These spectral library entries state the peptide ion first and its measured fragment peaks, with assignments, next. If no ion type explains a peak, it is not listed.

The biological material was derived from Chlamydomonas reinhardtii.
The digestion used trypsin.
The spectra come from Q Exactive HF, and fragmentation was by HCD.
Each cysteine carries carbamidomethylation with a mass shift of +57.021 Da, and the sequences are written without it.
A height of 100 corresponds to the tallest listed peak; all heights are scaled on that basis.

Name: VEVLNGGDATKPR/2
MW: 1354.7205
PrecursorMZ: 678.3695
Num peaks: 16
102.056 14 Imm-E
112.087 9 Imm-R-NH3
158.092 21 y1-NH3
175.119 54 y1
201.123 50 a2
229.118 100 b2
255.145 7 y2-NH3
272.171 26 y2
328.186 17 b3
572.353 22 y5
687.387 6 y6
801.419 14 y8
898.440 8 y9-NH3
915.467 31 y9
1028.551 14 y10
1127.616 5 y11
Confidence: near certain, 99%